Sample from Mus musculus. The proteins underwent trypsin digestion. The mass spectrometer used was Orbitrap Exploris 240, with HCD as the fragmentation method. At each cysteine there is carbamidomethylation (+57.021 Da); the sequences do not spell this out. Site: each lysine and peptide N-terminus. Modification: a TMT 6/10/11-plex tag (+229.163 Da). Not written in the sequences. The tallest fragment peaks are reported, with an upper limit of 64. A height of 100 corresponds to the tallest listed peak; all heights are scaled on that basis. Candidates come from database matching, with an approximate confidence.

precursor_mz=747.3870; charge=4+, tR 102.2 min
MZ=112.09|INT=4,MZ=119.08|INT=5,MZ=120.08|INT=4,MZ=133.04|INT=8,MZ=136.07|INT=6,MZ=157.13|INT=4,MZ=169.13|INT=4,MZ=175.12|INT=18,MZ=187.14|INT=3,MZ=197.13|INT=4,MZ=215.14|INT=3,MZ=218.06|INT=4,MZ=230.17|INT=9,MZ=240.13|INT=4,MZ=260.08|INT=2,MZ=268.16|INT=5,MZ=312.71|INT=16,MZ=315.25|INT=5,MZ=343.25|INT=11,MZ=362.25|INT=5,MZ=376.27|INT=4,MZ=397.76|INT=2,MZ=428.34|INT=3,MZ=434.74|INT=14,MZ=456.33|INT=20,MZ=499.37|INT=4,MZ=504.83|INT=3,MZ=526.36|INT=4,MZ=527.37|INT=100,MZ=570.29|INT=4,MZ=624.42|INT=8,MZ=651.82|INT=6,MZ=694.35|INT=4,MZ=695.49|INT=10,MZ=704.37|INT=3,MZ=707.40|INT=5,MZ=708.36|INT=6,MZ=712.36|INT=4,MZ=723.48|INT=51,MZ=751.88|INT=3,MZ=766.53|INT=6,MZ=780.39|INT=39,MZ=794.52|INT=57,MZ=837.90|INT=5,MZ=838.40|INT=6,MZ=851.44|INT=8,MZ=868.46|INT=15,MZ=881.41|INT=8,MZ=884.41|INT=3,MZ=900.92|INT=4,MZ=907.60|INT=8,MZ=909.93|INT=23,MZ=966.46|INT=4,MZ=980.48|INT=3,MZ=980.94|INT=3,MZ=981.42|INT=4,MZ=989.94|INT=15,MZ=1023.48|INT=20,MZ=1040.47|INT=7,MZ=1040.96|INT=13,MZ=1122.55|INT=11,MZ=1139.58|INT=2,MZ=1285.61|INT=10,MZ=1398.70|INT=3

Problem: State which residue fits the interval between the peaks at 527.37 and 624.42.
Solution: The gap equals 97.05 and corresponds to proline (P), which has a residue mass of 97.05.

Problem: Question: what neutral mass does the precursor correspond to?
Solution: The value is 2985.519 Da, the product of (m/z − 1.00728) and 4.

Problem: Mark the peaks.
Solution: {"y1": 175.12, "y6": 868.46, "y6(2+)": 434.74, "y9": 1139.58, "y9(2+)": 570.29, "y10(2+)": 651.82, "y11(2+)": 708.36, "y12(2+)": 751.88, "y13(2+)": 780.39, "y14(2+)": 837.90, "y15(2+)": 881.41, "y16(2+)": 909.93, "y17(2+)": 989.94, "y18(2+)": 1040.47, "b1": 343.25, "b2": 456.33, "b3": 527.37, "b4": 624.42, "b5": 723.48, "b6": 794.52, "b7": 907.60, "y5-17": 704.37, "y6-17": 851.44, "y7-17": 966.46, "y8-17": 1023.48, "y9-17": 1122.55, "y10-17": 1285.61, "y11-17": 1398.70, "y16-18(2+)": 900.92, "y17-18(2+)": 980.94, "y17-17(2+)": 981.42, "a1": 315.25, "a2": 428.34, "a3": 499.37, "a5": 695.49, "a6": 766.53, "int. PV-28": 169.13, "int. LT-28": 187.14, "int. PV": 197.13, "int. LT": 215.14, "int. CG": 218.06, "int. GSD": 260.08, "int. APV": 268.16, "imm. R-17": 112.09, "imm. F": 120.08, "imm. C(cam)": 133.04, "imm. Y": 136.07, "tag ion": 230.17, "y14(2+) M+1": 838.40, "y18(2+) M+1": 1040.96}

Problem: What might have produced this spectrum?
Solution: LLAPVALTCGSDGSLYVGDFNYIRR, probability 0.99

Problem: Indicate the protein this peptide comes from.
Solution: Teneurin-4 (Tenm4, Q3UHK6), residues 1231 to 1255.